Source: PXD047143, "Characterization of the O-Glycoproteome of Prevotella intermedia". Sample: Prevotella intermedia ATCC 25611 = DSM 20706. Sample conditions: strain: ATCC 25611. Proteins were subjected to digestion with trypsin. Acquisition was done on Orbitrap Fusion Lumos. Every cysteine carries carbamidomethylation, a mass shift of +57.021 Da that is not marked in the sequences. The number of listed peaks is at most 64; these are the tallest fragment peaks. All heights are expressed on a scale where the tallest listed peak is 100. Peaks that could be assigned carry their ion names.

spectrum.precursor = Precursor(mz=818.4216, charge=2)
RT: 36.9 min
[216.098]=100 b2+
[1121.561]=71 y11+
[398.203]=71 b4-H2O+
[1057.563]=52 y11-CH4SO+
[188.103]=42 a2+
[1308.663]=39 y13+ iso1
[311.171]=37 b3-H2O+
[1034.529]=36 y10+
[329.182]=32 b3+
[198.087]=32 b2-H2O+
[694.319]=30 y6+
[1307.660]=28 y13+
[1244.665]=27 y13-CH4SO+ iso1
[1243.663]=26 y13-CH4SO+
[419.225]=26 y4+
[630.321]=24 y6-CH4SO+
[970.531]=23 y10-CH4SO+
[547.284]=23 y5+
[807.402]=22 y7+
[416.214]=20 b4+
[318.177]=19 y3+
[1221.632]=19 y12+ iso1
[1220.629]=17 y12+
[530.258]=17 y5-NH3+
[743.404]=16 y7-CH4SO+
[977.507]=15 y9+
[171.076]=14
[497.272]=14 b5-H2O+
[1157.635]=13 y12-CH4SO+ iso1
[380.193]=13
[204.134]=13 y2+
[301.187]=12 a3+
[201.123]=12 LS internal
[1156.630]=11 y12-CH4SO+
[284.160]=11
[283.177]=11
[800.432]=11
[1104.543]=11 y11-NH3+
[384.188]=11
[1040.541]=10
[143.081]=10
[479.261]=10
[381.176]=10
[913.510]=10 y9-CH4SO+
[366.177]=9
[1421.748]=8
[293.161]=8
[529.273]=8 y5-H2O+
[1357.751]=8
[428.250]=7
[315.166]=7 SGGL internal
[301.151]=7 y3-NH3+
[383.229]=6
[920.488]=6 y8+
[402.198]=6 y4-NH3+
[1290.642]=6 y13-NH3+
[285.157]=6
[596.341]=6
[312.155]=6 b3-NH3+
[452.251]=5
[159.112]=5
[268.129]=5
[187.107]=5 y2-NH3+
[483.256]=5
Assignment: NTLSVSGGLLM(ox)QTNGK
Est. probability: 0.99
Elemental formula: C67H118N20O25S
Error: -0.7 ppm
Share of listed intensity explained: 84%
Bonds covered: 13 of 15
Measured neutral mass: 1634.829 Da
Order taken from the database: N1-T2, G15-K16